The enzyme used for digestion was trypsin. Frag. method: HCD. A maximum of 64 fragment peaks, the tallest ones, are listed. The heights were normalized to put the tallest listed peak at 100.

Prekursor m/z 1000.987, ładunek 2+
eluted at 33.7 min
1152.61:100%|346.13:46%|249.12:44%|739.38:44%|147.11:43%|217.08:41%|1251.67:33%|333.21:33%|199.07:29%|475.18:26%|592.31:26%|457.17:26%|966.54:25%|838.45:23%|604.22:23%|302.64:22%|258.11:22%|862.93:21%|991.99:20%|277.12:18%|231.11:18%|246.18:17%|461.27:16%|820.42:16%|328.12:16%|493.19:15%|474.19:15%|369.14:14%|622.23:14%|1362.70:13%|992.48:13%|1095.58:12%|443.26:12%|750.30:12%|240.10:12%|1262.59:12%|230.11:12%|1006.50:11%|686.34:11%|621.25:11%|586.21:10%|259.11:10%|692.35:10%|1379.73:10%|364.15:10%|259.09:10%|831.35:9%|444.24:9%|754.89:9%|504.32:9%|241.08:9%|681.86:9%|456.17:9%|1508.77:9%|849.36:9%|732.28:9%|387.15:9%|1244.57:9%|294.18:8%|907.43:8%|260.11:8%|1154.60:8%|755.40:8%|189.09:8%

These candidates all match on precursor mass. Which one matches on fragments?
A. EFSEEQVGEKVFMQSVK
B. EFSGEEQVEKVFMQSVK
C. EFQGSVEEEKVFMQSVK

Answer: A
In terms of matched b and y ions, the counts are 22 for A, 13 for B and 12 for C.

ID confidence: very high
Ions assigned:
mz,ion
147.11,y1
189.09,int SE-CO
199.07,int SE-H2O
217.08,int SE
230.11,int EQ-CO
240.10,int EQ-H2O
241.08,int EE-H2O
246.18,y2
249.12,a2
258.11,int EQ
259.09,int EE
259.11,b2-H2O
260.11,int MQ
277.12,b2
333.21,y3
364.15,b3
369.14,int EEQ-H2O
387.15,int EEQ
443.26,y4-H2O
444.24,y4-NH3
461.27,y4
475.18,b4-H2O
493.19,b4
592.31,y5
604.22,b5-H2O
622.23,b5
681.86,y12-NH3^2
732.28,b6-H2O
739.38,y6
750.30,b6
754.89,y13^2
831.35,b7-H2O
838.45,y7
849.36,b7
862.93,y15^2
966.54,y8
992.48,prec-NH3^2
1095.58,y9
1152.61,y10
1244.57,b11-H2O
1251.67,y11
1262.59,b11
1362.70,y12-NH3
1379.73,y12
1508.77,y13